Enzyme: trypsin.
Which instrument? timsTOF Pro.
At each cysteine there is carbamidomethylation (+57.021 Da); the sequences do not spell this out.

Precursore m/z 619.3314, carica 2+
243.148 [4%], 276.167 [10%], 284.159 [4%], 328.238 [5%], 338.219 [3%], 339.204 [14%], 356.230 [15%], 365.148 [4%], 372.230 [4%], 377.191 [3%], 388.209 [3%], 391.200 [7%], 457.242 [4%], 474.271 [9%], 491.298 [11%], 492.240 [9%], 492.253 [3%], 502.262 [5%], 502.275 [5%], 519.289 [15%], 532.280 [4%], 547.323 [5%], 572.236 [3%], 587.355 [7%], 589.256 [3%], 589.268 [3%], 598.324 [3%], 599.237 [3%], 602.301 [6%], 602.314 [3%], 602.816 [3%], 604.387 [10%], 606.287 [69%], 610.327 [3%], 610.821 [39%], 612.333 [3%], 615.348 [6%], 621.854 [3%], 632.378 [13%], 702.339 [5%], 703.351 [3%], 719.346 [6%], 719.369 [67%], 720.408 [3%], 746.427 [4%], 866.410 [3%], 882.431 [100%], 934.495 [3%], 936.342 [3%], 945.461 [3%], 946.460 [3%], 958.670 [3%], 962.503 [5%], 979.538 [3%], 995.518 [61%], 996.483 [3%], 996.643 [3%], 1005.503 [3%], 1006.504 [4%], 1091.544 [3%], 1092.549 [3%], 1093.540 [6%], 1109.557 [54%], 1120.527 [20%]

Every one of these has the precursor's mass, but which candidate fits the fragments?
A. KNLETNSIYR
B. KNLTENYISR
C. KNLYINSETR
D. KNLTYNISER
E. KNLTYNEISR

Choice C, KNLYINSETR. Ion types: b and y; matched: 7 for A, 7 for B, 14 for C, 8 for D and 7 for E.

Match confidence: near certain, 99%
Annotation: {"b2": 243.148, "y2": 276.167, "a3": 328.238, "b3-18": 338.219, "b3-17": 339.204, "b3": 356.230, "internal NLY": 391.200, "a4": 491.298, "y4": 492.240, "b4-17": 502.262, "b4": 519.289, "b9(2+)": 532.280, "y5-17": 589.256, "a5": 604.387, "y5": 606.287, "precursor-18(2+)": 610.327, "precursor-17(2+)": 610.821, "b5-17": 615.348, "b5": 632.378, "y6-17": 702.339, "y6": 719.369, "b6": 746.427, "y7": 882.431, "a8": 934.495, "b8-17": 945.461, "b8-17+i": 946.460, "b8": 962.503, "y8": 995.518, "y9-18": 1091.544, "y9-17": 1092.549, "y9": 1109.557}